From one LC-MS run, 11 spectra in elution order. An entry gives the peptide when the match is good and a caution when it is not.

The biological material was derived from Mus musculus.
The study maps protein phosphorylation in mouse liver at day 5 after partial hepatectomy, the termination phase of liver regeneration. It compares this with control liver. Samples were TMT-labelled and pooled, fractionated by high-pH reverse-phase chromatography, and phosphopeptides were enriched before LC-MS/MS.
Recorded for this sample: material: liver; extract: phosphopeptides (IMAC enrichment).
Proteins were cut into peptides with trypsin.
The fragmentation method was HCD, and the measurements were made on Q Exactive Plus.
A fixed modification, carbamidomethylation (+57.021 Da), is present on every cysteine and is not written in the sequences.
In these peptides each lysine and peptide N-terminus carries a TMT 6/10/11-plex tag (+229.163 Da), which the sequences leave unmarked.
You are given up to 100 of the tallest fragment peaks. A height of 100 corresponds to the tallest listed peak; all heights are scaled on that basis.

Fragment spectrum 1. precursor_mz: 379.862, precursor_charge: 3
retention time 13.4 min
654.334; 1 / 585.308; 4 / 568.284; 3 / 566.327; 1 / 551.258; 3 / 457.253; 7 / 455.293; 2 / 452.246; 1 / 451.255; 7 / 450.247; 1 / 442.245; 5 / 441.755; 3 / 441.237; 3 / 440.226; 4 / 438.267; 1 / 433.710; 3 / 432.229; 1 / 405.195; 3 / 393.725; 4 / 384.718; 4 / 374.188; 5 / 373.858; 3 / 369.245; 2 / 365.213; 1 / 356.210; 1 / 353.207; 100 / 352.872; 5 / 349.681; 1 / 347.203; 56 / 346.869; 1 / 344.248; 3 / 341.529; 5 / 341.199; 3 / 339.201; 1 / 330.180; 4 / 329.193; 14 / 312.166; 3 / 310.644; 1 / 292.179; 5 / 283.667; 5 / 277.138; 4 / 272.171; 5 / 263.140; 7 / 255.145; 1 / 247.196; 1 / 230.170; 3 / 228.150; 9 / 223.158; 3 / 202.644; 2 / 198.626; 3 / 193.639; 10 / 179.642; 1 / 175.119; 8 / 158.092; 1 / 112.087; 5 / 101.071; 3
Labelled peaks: 175.119 = y1 +R | 272.171 = y2 +P | 329.193 = y3 +G | 457.253 = y4 +Q | 585.308 = y5 +Q | 193.639 = b1(2+) +R | 277.138 = b2(2+) +S[Phospho] | 405.195 = b4(2+) +QQ | 433.710 = b5(2+) +G | 158.092 = y1-17 | 255.145 = y2-17 | 312.166 = y3-17 | 440.226 = y4-17 | 568.284 = y5-17 | 654.334 = y6-98 | 455.293 = b2-98 | 228.150 = b2-98(2+) | 292.179 = b3-98(2+) | 356.210 = b4-98(2+) | 384.718 = b5-98(2+) | 347.203 = p-98(3+) | 373.858 = p-18(3+) | 374.188 = p-17(3+) | 101.071 = imm Q | 112.087 = imm R-17 | 230.170 = cleaved tag
Possible identities:
- RS[Phospho]QQGPR [near certain]
Formula: C40[13C]4H78N16[15N]O16P

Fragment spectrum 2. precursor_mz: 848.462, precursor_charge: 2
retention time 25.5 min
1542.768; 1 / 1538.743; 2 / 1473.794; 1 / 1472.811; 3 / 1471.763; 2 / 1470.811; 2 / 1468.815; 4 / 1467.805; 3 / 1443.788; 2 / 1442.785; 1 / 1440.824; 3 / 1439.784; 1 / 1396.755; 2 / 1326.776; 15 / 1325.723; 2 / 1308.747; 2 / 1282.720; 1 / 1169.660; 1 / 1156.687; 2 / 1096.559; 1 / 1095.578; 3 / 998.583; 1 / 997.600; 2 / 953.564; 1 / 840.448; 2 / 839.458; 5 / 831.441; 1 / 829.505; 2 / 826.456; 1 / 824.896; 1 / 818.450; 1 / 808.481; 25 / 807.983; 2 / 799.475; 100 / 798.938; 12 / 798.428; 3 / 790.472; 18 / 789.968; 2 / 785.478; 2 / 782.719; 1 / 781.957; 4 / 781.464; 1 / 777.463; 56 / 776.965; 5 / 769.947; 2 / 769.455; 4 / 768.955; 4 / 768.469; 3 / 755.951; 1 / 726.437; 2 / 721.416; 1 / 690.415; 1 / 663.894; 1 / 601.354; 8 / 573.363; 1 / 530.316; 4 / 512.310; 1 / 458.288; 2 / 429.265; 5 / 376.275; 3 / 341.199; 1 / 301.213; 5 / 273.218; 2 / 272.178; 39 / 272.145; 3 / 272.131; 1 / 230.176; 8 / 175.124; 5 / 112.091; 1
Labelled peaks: 1095.578 = y7 | 429.265 = b2 +AQ | 530.316 = b3 +T | 601.354 = b4 +A | 341.199 = y3-98 | 997.600 = y7-98 | 512.310 = b3-18 | 1326.776 = b9-98 | 663.894 = b9-98(2+) | 273.218 = a1 | 799.475 = p-98(2+) | 839.458 = p-18(2+)
Possible identities:
- AQTAPTKTS[Phospho]PR [near certain]
Formula: C64[13C]8H125N18[15N]2O24P

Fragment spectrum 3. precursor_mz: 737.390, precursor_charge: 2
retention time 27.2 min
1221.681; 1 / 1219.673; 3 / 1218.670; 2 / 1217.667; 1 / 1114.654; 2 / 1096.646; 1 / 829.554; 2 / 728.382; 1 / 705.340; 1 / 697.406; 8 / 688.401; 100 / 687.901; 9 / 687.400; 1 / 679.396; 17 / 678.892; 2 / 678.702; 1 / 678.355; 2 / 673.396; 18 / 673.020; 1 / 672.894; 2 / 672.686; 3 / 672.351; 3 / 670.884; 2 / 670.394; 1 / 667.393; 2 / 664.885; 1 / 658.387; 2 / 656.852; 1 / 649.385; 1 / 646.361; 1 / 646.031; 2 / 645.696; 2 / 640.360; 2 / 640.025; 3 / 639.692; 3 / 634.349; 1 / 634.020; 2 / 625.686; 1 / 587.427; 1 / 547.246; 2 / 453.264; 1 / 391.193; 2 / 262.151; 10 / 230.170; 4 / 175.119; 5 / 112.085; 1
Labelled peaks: 175.119 = y1 +R | 262.151 = y2 +S | 391.193 = y3 +E | 587.427 = b1 +K | 829.554 = b3 +LE | 547.246 = y5-98 | 1114.654 = b6-98 | 688.401 = p-98(2+) | 728.382 = p-18(2+) | 112.085 = imm R-17 | 230.170 = cleaved tag
Possible identities:
- KLES[Phospho]SESR [toss-up]
- KLESS[Phospho]ESR [toss-up]
The peaks do not settle the modification site.

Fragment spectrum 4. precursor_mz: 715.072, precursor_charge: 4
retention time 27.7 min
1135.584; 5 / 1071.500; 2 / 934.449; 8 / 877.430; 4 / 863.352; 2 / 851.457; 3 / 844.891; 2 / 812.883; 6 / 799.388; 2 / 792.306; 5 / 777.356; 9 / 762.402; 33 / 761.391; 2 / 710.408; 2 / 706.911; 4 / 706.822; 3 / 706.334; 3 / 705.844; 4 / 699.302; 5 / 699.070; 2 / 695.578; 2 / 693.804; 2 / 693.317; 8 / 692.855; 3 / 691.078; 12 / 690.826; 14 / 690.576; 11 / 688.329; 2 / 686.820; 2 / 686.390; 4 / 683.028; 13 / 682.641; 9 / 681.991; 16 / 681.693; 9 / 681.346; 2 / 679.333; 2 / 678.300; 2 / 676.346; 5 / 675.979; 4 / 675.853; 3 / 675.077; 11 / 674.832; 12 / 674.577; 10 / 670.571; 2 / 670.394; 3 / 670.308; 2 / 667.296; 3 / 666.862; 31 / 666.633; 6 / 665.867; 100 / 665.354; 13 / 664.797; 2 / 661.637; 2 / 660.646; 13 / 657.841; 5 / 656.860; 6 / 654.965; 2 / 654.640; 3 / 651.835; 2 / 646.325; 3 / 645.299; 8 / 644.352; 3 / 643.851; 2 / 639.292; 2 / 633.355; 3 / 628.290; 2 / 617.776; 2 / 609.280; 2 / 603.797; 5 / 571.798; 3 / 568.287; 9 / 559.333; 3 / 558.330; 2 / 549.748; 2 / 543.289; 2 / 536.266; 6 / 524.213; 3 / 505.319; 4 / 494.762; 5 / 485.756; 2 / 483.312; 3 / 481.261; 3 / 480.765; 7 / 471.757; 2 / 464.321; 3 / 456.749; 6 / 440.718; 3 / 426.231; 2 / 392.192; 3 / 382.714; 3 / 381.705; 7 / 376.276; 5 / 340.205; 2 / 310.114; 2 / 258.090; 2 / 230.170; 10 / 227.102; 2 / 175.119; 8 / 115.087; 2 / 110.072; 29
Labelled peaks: 376.276 = y1 +K | 505.319 = y2 +E | 665.354 = y3 +C | 762.402 = y4 +P | 381.705 = y4(2+) | 877.430 = y5 +D | 934.449 = y6 +G | 1071.500 = y7 +H | 536.266 = y7(2+) | 664.797 = y9(2+) +PC | 693.317 = y10(2+) +G | 777.356 = y12(2+) +PA | 812.883 = y13(2+) +A | 699.302 = b18(3+) | 483.312 = b3-98 | 382.714 = b6-98(2+) | 851.457 = b7-98 | 426.231 = b7-98(2+) | 494.762 = b8-98(2+) | 568.287 = b9-98(2+) | 603.797 = b10-98(2+) | 844.891 = b15-98(2+) | 690.576 = p-98(4+) | 699.070 = p-64(4+) | 310.114 = internal HGD | 110.072 = imm H | 230.170 = cleaved tag | 690.826 = p-98(4+) M+1 | 691.078 = p-98(4+) M+2
Possible identities:
- LAS[Phospho]SHGSHM[Oxidation]APAGPCHGDPCEK [toss-up]
- LASS[Phospho]HGSHM[Oxidation]APAGPCHGDPCEK [long shot]
- LASSHGS[Phospho]HM[Oxidation]APAGPCHGDPCEK [long shot]
The peaks do not settle the modification site.

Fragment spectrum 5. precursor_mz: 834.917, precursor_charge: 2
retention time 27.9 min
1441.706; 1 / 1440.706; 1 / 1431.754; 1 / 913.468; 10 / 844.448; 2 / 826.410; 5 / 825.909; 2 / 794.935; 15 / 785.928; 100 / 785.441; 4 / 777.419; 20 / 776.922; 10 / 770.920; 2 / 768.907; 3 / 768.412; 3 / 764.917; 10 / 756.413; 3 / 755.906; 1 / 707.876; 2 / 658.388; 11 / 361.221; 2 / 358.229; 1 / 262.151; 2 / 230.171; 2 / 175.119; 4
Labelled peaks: 175.119 = y1 +R | 262.151 = y2 +S | 361.221 = y3 +V | 658.388 = y6 +PSL | 358.229 = b1 +Q | 844.448 = b6 | 913.468 = b7-98 | 785.928 = p-98(2+) | 825.909 = p-18(2+) | 826.410 = p-17(2+) | 230.171 = cleaved tag
Possible identities:
- QGSGRES[Phospho]PSLVSR [near certain]
Formula: C62[13C]4H115N21[15N]O26P

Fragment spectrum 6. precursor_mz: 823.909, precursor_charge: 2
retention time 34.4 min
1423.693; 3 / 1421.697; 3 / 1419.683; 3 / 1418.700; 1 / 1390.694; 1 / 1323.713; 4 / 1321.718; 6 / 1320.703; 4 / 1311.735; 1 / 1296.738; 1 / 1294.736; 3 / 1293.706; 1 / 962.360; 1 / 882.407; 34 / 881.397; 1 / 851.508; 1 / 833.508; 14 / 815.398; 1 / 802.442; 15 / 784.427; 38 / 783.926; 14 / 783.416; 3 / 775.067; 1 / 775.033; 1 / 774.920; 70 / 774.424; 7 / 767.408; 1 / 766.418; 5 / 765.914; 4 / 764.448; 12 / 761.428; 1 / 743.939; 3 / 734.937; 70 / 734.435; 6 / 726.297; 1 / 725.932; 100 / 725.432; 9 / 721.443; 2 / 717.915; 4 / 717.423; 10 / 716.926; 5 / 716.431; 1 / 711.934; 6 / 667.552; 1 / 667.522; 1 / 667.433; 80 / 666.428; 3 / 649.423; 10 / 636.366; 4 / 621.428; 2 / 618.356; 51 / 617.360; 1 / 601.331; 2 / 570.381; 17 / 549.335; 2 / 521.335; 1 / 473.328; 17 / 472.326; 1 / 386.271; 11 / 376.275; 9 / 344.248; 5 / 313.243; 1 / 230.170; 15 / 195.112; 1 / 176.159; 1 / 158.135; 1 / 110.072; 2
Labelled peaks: 376.275 = y1 +K | 473.328 = y2 +P | 570.381 = y3 +P | 667.433 = y4 +P | 386.271 = b1 +R | 549.335 = b2 +Y | 649.423 = y4-18 | 833.508 = y6-98 | 618.356 = b3-98 | 882.407 = b5-98 | 521.335 = a2 | 774.920 = p-98(2+) | 815.398 = p-17(2+) | 195.112 = internal PP | 230.170 = cleaved tag
Possible identities:
- RYS[Phospho]PS[Phospho]PPPK [near certain]
Formula: C63[13C]8H115N15[15N]2O23P2

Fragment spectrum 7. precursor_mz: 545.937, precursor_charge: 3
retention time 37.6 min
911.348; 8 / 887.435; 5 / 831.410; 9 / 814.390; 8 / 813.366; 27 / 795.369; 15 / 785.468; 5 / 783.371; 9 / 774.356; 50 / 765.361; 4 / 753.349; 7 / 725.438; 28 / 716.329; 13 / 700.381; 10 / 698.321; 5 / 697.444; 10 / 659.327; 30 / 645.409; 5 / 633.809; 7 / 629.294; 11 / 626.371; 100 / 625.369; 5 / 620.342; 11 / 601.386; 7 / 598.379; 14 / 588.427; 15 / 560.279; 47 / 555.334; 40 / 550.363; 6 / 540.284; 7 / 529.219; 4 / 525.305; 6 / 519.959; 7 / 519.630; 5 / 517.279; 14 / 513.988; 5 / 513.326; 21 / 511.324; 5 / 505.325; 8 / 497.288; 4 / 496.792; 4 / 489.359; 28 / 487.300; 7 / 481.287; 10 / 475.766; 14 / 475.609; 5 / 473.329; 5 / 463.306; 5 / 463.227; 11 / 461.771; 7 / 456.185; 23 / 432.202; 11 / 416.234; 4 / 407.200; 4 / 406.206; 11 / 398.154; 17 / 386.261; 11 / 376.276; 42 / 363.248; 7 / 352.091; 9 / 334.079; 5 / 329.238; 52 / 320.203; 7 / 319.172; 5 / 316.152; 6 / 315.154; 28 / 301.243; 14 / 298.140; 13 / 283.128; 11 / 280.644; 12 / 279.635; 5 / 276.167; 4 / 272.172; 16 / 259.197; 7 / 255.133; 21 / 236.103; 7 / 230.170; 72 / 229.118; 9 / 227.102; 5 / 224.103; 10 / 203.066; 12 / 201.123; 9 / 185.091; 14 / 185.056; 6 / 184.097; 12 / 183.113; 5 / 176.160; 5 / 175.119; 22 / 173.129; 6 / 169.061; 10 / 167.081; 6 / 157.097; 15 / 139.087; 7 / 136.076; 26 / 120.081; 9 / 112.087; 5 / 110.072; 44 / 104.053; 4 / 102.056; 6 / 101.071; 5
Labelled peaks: 175.119 = y1 +R | 319.172 = y3 +GS | 406.206 = y4 +S | 463.227 = y5 +G | 560.279 = y6 +P | 280.644 = y6(2+) | 456.185 = y9(2+) +PSS[Phospho] | 329.238 = b1 +V | 555.334 = b3 +PE | 626.371 = b4 +A | 725.438 = b5 +V | 629.294 = y7-98 | 315.154 = y7-98(2+) | 716.329 = y8-98 | 407.200 = y9-98(2+) | 301.243 = a1 | 598.379 = a4 | 697.444 = a5 | 298.140 = internal PEA | 334.079 = internal PSS[Phospho]-18 | 352.091 = internal PSS[Phospho] | 102.056 = imm E | 112.087 = imm R-17 | 230.170 = cleaved tag
Possible identities:
- VPEAVPSS[Phospho]PGSGSR [near certain]
Formula: C63[13C]4H112N18[15N]O26P

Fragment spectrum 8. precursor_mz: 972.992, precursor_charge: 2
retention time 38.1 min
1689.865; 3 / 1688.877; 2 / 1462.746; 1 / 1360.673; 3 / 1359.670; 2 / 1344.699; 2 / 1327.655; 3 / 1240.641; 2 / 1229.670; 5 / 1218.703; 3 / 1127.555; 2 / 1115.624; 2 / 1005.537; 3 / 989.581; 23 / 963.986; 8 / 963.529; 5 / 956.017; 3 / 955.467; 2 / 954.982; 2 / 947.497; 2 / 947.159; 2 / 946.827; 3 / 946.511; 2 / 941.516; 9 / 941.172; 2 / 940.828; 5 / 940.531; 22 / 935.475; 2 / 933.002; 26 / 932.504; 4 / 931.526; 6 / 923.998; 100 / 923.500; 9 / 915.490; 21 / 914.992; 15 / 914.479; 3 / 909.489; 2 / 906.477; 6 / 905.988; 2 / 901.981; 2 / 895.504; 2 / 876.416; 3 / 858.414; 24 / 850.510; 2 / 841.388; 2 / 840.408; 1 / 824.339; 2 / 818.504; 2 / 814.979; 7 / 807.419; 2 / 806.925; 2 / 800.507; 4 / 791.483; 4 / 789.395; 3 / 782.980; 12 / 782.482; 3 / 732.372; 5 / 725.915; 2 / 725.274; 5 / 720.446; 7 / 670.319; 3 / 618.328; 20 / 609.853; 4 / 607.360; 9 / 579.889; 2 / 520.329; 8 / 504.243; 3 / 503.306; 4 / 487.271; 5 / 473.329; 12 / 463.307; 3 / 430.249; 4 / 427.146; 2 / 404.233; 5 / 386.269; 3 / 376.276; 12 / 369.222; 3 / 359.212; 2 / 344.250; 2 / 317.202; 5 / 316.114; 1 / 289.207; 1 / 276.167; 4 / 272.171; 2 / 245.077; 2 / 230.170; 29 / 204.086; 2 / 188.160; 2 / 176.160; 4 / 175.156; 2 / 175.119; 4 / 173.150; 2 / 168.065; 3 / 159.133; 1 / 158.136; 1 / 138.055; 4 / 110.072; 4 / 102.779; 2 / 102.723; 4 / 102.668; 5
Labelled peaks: 376.276 = y1 +K | 463.307 = y2 +S | 520.329 = y3 +G | 607.360 = y4 +S | 720.446 = y5 +L | 791.483 = y6 +A | 989.581 = y8 +PT | 1327.655 = y11 +NGS[Phospho] | 317.202 = b1 +S | 404.233 = b2 +S | 503.306 = b3 +V | 618.328 = b4 +D | 732.372 = b5 +N | 789.395 = b6 +G | 1115.624 = y10-98 | 1229.670 = y11-98 | 1344.699 = y12-98 | 858.414 = b7-98 | 955.467 = b8-98 | 1127.555 = b10-98 | 1240.641 = b11-98 | 289.207 = a1 | 923.998 = p-98(2+) | 963.986 = p-18(2+) | 230.170 = cleaved tag
Possible identities:
- SSVDNGS[Phospho]PTALSGSK [near certain]
Formula: C72[13C]8H136N19[15N]2O32P

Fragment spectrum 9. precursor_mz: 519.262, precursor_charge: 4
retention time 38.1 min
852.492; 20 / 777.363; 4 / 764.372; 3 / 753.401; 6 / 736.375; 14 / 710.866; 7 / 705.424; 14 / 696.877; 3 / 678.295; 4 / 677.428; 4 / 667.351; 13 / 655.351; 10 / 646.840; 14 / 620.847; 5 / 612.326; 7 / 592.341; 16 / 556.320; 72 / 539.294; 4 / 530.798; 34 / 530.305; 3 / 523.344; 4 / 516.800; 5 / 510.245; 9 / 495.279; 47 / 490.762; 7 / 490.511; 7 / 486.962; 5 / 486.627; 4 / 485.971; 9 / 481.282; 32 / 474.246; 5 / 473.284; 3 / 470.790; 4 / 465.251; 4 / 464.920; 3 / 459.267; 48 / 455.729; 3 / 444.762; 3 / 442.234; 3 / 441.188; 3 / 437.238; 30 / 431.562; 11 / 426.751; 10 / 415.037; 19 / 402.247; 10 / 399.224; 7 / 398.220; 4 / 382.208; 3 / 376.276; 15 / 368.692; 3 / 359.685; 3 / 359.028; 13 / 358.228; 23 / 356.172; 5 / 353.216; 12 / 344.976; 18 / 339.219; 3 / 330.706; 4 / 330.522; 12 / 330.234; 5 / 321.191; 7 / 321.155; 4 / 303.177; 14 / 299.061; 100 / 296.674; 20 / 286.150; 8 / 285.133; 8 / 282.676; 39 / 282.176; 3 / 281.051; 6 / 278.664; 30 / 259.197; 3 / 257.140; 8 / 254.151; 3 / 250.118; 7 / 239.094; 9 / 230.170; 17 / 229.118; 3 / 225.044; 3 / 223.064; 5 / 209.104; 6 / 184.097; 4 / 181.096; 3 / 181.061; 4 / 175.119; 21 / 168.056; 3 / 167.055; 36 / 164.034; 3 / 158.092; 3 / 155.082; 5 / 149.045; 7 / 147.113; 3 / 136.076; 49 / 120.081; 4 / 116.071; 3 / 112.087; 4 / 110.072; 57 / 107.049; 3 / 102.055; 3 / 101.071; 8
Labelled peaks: 175.119 = y1 +R | 303.177 = y2 +Q | 402.247 = y3 +V | 459.267 = y4 +G | 556.320 = y5 +P | 278.664 = y5(2+) | 358.228 = b1 +Q | 592.341 = b3 +PH | 296.674 = b3(2+) | 705.424 = b4 +L | 353.216 = b4(2+) | 852.492 = b5 +F | 426.751 = b5(2+) | 495.279 = b6(2+) +H | 330.522 = b6(3+) | 530.798 = b7(2+) +A | 612.326 = b8(2+) +Y | 158.092 = y1-17 | 286.150 = y2-17 | 539.294 = y5-17 | 667.351 = y6-17 | 753.401 = y7-98 | 646.840 = b9-98(2+) | 710.866 = b10-98(2+) | 330.234 = a1 | 677.428 = a4 | 155.082 = internal PG | 209.104 = internal HA | 254.151 = internal PGV | 257.140 = internal FH-28 | 285.133 = internal FH | 356.172 = internal FHA | 382.208 = internal QPGV | 398.220 = internal HLF | 101.071 = imm Q | 110.072 = imm H | 112.087 = imm R-17 | 120.081 = imm F | 136.076 = imm Y | 230.170 = cleaved tag
Possible identities:
- QPHLFHAYS[Phospho]QPGVQR [near certain]
Formula: C88[13C]4H138N26[15N]O26P

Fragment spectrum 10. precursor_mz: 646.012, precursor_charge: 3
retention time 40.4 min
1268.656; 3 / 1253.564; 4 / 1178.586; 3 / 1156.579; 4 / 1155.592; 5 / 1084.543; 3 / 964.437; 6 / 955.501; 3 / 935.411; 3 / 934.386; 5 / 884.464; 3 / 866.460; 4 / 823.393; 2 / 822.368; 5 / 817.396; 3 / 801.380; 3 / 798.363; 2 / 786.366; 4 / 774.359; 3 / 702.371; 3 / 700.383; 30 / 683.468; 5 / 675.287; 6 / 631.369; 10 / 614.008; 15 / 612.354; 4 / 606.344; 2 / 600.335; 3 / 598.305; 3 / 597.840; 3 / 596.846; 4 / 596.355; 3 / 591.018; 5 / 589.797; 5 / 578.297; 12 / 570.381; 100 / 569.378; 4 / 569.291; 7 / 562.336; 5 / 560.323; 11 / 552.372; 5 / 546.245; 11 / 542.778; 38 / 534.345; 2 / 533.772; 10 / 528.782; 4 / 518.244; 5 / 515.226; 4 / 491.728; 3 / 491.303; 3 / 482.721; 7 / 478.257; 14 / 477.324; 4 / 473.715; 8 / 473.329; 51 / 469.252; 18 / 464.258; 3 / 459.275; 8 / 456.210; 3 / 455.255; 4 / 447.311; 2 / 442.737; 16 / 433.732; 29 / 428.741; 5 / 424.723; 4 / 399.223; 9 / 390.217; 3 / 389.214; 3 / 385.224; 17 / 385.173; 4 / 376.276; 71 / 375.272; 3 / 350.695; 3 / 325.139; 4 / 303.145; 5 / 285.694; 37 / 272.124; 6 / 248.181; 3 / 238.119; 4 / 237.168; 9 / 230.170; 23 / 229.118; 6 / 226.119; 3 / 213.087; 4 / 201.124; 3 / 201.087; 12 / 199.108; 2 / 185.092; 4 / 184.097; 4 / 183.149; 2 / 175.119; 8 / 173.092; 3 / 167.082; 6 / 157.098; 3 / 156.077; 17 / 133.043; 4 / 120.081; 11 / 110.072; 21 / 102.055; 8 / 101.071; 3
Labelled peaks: 376.276 = y1 +K | 473.329 = y2 +P | 237.168 = y2(2+) | 570.381 = y3 +P | 285.694 = y3(2+) | 683.468 = y4 +L | 459.275 = b3 +TGA | 560.323 = b4 +T | 631.369 = b5 +A | 798.363 = b6 +S[Phospho] | 1253.564 = b11 | 552.372 = y3-18 | 700.383 = b6-98 | 884.464 = b8-98 | 964.437 = b8-18 | 955.501 = b9-98 | 1084.543 = b10-98 | 1155.592 = b11-98 | 1268.656 = b12-98 | 157.098 = internal PS-28 | 167.082 = internal PS-18 | 173.092 = internal AT | 185.092 = internal PS | 201.087 = internal AE | 272.124 = internal AEA | 385.173 = internal PSAE | 456.210 = internal PSAEA | 569.291 = internal PSAEAL | 102.055 = imm E | 230.170 = cleaved tag
Possible identities:
- TGATAS[Phospho]PSAEALPPK [near certain]
Formula: C76[13C]8H141N18[15N]2O29P

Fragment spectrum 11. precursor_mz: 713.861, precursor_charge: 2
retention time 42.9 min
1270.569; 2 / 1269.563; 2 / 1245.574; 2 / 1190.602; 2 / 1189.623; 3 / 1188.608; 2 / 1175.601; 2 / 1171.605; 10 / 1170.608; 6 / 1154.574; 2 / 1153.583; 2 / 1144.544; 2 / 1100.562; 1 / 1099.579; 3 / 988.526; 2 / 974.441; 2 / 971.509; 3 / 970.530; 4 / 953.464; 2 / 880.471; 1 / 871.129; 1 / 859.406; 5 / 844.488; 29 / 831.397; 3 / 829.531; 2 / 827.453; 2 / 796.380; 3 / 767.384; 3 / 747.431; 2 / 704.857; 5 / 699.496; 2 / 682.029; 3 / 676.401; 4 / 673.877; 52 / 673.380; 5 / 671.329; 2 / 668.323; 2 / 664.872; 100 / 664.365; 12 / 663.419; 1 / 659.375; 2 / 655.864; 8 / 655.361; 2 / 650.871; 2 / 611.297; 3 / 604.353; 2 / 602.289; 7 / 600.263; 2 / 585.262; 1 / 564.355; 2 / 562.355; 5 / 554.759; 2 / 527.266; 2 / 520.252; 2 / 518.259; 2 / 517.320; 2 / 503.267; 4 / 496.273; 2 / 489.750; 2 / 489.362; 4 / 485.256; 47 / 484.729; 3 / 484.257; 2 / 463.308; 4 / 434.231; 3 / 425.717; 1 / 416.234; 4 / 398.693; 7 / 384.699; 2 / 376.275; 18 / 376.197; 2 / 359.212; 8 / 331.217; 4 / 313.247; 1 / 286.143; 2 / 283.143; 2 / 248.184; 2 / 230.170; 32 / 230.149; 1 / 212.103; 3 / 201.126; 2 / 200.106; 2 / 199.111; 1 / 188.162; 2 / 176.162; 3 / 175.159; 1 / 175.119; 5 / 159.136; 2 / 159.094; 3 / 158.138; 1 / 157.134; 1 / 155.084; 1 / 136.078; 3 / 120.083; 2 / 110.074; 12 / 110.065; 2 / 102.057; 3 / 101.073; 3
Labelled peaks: 376.275 = y1 +K | 562.355 = y2 +W | 676.401 = y3 +N | 747.431 = y4 +A | 844.488 = y5 +P | 359.212 = b1 +E | 416.234 = b2 +G | 659.375 = y3-17 | 827.453 = y5-17 | 970.530 = y7-98 | 485.256 = b3-98 | 767.384 = b6-98 | 953.464 = b7-98 | 331.217 = a1 | 664.872 = p-98(2+) | 704.857 = p-18(2+) | 159.094 = imm W | 230.170 = cleaved tag
Possible identities:
- EGS[Phospho]PANWK [near certain]
Formula: C55[13C]8H98N13[15N]2O20P